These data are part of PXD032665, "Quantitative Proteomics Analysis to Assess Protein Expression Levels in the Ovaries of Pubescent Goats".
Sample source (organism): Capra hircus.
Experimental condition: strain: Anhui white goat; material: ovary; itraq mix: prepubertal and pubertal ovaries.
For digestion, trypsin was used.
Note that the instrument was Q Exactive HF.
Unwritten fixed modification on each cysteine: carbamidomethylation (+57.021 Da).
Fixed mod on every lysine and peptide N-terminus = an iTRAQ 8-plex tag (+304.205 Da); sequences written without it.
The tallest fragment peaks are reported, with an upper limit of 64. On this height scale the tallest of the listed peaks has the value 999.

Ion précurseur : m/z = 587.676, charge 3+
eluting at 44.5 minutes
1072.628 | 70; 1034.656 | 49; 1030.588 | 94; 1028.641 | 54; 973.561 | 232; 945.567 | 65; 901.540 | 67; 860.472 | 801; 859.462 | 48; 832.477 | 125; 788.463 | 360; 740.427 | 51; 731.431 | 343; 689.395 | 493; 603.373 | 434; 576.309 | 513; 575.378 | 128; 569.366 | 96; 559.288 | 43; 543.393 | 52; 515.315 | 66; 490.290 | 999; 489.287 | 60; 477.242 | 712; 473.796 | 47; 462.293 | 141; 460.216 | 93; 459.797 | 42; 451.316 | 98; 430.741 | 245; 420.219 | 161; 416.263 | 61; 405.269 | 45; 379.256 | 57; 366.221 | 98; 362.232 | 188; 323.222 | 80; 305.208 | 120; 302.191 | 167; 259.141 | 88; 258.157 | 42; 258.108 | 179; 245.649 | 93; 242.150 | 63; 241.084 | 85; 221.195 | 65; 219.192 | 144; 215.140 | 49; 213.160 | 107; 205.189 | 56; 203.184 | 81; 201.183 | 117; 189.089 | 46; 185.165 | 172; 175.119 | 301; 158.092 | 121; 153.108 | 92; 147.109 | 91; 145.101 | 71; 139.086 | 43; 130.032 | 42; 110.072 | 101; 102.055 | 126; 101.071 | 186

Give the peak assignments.
imm Q 101.071, imm E 102.055, y1-NH3 158.092, y1 175.119, internal IV-CO 185.165, internal ST 189.089, internal IV 213.160, internal QI 242.150, internal QE 258.108, y2-H2O 258.157, y2-NH3 259.141, b1 362.232, y4 420.219, y5-NH3 460.216, a2 462.293, y5 477.242, b2 490.290, y6-NH3 559.288, a3 575.378, y6 576.309, b3 603.373, y7 689.395, b4 731.431, y8 788.463, a5 832.477, b5 860.472, y9 901.540, a6 945.567, b6 973.561, y10 1030.588, b7 1072.628

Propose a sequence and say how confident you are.
GQIQEIVLVGGSTR (very strong, 99%)

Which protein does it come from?
Heat shock-related 70 kDa protein 2 (HSPA2, Q9TUG3), residues 332 to 345.

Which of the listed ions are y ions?
y1, y4, y5, y6, y7, y8, y9 and y10.